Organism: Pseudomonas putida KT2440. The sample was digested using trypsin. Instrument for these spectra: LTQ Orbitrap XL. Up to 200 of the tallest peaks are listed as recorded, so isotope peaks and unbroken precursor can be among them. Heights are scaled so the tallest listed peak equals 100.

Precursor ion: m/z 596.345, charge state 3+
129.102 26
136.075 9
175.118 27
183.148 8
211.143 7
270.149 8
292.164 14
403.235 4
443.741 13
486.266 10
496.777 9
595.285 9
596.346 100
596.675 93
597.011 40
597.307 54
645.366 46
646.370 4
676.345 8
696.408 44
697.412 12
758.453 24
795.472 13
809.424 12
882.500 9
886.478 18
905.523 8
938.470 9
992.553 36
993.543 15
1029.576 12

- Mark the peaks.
  m/z 175.118: y1
m/z 403.235: y3
m/z 645.366: y5
m/z 758.453: y6
m/z 905.523: y7
m/z 992.553: y8
m/z 496.777: y8²⁺
m/z 486.266: b4
m/z 292.164: b5²⁺
m/z 696.408: b6
m/z 795.472: b7
m/z 882.500: b8
m/z 1029.576: b9
m/z 596.346: precursor³⁺
m/z 183.148: internal PI-CO
m/z 211.143: internal PI
m/z 596.675: precursor³⁺ 13C
m/z 597.011: precursor³⁺ 13C2
m/z 646.370: y5 13C
m/z 697.412: b6 13C

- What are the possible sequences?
  LRDTPIVSFINKLDR, probability 99%

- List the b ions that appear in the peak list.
  b4, b5, b6, b7, b8 and b9.

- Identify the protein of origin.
  Peptide chain release factor 3 (prfC, Q88PH8), residues 130 to 144.

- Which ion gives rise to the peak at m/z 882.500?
  Ion: b8. m/z: 882.500. Corresponds to the first 8 residues (LRDTPIVS), charge 1+.